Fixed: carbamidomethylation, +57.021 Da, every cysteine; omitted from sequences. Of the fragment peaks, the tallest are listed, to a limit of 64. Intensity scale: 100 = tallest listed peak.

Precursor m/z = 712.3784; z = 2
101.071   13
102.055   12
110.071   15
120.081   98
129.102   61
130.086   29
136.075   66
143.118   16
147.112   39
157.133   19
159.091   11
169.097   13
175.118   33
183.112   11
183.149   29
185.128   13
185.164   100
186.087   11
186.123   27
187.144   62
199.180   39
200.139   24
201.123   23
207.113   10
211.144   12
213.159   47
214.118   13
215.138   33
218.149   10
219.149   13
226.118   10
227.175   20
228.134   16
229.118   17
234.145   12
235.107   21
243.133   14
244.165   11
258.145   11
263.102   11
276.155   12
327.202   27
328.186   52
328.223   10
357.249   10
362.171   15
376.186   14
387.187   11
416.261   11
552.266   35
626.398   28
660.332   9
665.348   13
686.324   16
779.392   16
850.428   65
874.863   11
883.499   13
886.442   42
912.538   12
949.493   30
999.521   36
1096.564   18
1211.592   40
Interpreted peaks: 147.112 [y1]; 276.155 [y2]; 552.266 [y4]; 665.348 [y5]; 779.392 [y6]; 850.428 [y7]; 949.493 [y8]; 1096.564 [y9]; 1211.592 [y10]; 213.159 [b2]; 328.186 [b3]; 129.102 [y1-H2O]; 130.086 [y1-NH3]; 258.145 [y2-H2O]; 387.187 [y3-H2O]; 185.164 [a2]; 362.171 [internal DFV]; 376.186 [internal LDF]; 102.055 [Imm-E]; 120.081 [Imm-F]
Candidate sequences:
  VLDFVANIFEEK	almost certain
PTMs: none
Theoretical neutral mass: 1422.7395 Da
Error: +1.9 ppm
Cleavages seen: 9 of 11
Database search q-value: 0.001

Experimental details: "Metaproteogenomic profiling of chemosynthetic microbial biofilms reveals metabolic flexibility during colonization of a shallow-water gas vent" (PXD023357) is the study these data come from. Experimental condition: organism: microbial mat metagenome (Epsilon- and Gammaproteobacteria); material: filamentous microbial biofilm; setting: shallow-water marine gas vent, about 3 m depth; extract: total protein, Laemmli buffer and urea, in-gel trypsin digest; method: label-free nanoLC-MS/MS, C18, Q Exactive HF, data-dependent acquisition. enzyme=trypsin.